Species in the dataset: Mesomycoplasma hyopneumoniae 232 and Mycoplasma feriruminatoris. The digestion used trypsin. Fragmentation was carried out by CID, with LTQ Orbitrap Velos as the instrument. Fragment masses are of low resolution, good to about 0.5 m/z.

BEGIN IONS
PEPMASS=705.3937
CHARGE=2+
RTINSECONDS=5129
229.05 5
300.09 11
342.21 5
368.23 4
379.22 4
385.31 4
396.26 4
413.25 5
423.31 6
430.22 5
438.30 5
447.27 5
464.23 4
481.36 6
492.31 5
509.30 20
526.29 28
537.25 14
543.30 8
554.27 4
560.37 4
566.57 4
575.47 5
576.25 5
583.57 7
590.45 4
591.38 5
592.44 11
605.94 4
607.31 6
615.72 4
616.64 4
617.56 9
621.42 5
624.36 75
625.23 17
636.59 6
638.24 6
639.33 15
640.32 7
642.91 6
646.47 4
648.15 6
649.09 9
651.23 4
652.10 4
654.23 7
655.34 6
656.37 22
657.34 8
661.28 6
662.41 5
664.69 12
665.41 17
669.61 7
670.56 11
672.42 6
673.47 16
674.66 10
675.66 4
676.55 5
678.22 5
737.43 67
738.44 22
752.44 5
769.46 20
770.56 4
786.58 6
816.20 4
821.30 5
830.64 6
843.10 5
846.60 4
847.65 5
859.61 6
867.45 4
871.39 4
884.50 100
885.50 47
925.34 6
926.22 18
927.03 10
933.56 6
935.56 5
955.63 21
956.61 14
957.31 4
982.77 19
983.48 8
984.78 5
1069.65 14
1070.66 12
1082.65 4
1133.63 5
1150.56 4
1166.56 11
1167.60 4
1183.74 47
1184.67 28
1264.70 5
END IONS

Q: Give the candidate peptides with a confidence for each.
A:
* LINNAFISNYIK - 99%

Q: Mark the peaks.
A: 423.31 y3, 438.30 b4-NH3, 509.30 b5-NH3, 526.29 b5, 537.25 y4, 592.44 y10++, 607.31 y5-NH3, 624.36 y5, 625.23 y5 isotope, 649.09 y11++, 656.37 b6-NH3, 657.34 b6-NH3 isotope, 673.47 b6, 737.43 y6, 738.44 y6 isotope, 769.46 b7-NH3, 770.56 b7-NH3 isotope, 786.58 b7, 867.45 y7-NH3, 884.50 y7, 885.50 y7 isotope, 955.63 y8, 956.61 y8 isotope, 1069.65 y9, 1070.66 y9 isotope, 1133.63 b10-NH3, 1150.56 b10, 1166.56 y10-NH3, 1167.60 y10-NH3 isotope, 1183.74 y10, 1184.67 y10 isotope

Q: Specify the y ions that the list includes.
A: y3, y4, y5, y6, y7, y8, y9, y10 and y11.